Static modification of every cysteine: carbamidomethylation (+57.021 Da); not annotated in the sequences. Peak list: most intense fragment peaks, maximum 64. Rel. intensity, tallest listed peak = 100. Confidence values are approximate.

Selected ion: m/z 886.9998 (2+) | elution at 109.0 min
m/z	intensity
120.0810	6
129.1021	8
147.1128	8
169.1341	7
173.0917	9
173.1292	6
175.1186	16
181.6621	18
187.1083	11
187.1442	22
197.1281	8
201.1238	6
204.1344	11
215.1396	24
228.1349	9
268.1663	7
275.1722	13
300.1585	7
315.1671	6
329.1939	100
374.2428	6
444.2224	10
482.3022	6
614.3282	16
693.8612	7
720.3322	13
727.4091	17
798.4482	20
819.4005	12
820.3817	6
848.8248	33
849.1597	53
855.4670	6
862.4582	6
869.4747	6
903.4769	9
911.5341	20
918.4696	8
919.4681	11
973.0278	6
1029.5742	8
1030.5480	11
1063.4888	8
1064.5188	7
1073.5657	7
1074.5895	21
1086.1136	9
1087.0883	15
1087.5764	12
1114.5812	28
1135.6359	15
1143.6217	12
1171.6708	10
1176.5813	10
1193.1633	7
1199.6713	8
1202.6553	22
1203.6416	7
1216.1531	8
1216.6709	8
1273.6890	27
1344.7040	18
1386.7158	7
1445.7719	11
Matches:
  TLITAAQYLALGIDPGR, 0.99
Elemental formula: C80H133N21O24
Error: +1.0 ppm
Bonds covered: 14 of 16
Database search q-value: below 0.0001
From protein: Tryptophan--tRNA ligase (trpS, P9WFT3)
Species: Mycobacterium tuberculosis
Residues the ladder does not order: T1-L2, P15-G16
Fragment ions:
173.0917  TA internal
175.1186  y1
187.1442  a2
197.1281  b2-H2O
215.1396  b2
329.1939  y3
444.2224  y4
482.3022  b5-H2O
614.3282  y6
727.4091  y7
798.4482  y8
862.4582  b8
911.5341  y9
1029.5742  b10-NH3
1074.5895  y10
1199.6713  b12-NH3
1202.6553  y11
1216.6709  b12
1273.6890  y12
1344.7040  y13
1445.7719  y14

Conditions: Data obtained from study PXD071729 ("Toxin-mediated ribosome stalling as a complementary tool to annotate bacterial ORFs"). Organism of origin: Mycobacterium tuberculosis H37Rv. Proteolytic enzyme: trypsin. Instrument = Orbitrap Eclipse.